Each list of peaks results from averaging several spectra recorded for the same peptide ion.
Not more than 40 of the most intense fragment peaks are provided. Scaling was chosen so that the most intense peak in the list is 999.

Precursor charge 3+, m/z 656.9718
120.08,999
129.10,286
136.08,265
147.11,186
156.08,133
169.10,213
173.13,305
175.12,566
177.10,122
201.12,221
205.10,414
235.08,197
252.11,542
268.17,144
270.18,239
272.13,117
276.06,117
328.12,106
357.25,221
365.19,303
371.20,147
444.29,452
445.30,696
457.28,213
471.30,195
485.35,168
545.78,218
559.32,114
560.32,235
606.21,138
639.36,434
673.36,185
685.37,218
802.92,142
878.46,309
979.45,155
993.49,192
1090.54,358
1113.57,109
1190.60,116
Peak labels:
* 147.11 = y1 +K
* 357.25 = y3 +PI
* 485.35 = y4 +K
* 878.46 = y7 +DYD
* 993.49 = y8 +N(deam)
* 1090.54 = y9 +P
* 545.78 = y9²⁺
* 205.10 = b2 +FG
* 129.10 = y1-H2O
* 177.10 = a2
* 328.12 = int. PN(deam)D
* 606.21 = int. PN(deam)DYD
* 120.08 = F immonium
* 136.08 = Y immonium
Best match: FGATDC(cam)INPN(deam)DYDKPIK
Estimated probability: 0.90
Modifications: carbamidomethylation on C6 and deamidation on N10
Molecular formula: C86H129N21O30S
Taxon: Escherichia coli
Stretches of unproven order: F1-G2, A3-N8, D11-D13, P15-I16

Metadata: The analysed material came from Escherichia coli. The fragmentation method was HCD.